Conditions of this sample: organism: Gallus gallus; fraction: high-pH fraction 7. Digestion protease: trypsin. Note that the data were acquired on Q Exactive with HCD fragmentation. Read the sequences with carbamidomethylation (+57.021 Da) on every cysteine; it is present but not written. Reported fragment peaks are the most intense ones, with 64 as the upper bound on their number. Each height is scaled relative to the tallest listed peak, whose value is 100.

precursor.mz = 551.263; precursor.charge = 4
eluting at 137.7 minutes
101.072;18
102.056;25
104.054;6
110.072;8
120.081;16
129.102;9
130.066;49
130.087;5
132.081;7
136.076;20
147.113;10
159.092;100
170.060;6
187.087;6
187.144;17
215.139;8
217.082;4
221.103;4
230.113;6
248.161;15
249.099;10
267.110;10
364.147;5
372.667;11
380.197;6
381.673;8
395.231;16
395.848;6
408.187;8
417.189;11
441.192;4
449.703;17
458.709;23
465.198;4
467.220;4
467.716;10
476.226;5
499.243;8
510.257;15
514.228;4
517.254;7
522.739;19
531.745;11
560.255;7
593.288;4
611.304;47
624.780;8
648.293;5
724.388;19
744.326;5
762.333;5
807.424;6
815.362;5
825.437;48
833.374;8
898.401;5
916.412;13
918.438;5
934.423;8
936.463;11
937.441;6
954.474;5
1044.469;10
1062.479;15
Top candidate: EHIHMNATQWETLTDFTK
Reliability: high, 99%
Elemental formula: C97H144N26O31S
Monoisotopic mass: 2201.0212 Da
Explained intensity: 80%
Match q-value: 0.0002
Marked peaks:
101.072;18 [immonium Q]
102.056;25 [a1]
104.054;6 [immonium M]
110.072;8 [immonium H]
120.081;16 [immonium F]
129.102;9 [y1-H2O]
130.066;49 [?]
130.087;5 [y1-NH3]
132.081;7 [?]
136.076;20 [?]
147.113;10 [y1]
159.092;100 [immonium W]
170.060;6 [?]
187.087;6 [?]
187.144;17 [int TL-CO]
215.139;8 [int TL]
217.082;4 [int TD]
221.103;4 [?]
230.113;6 [int TQ]
248.161;15 [y2]
249.099;10 [b2-H2O]
267.110;10 [b2]
364.147;5 [?]
372.667;11 [b6-H2O^2+]
380.197;6 [b3]
381.673;8 [b6^2+]
395.231;16 [y3]
395.848;6 [?]
408.187;8 [b7-H2O^2+]
417.189;11 [b7^2+]
441.192;4 [?]
449.703;17 [?]
458.709;23 [b8-H2O^2+]
465.198;4 [int TDFT]
467.220;4 [?]
467.716;10 [b8^2+]
476.226;5 [?]
499.243;8 [b4-H2O]
510.257;15 [y4]
514.228;4 [?]
517.254;7 [b4]
522.739;19 [b9-H2O^2+]
531.745;11 [b9^2+]
560.255;7 [?]
593.288;4 [y5-H2O]
611.304;47 [y5]
624.780;8 [b10^2+]
648.293;5 [b5]
724.388;19 [y6]
744.326;5 [b6-H2O]
762.333;5 [b6]
807.424;6 [y7-H2O]
815.362;5 [b7-H2O]
825.437;48 [y7]
833.374;8 [b7]
898.401;5 [?]
916.412;13 [b8-H2O]
918.438;5 [?]
934.423;8 [b8]
936.463;11 [y8-H2O]
937.441;6 [?]
954.474;5 [y8]
1044.469;10 [b9-H2O]
1062.479;15 [b9]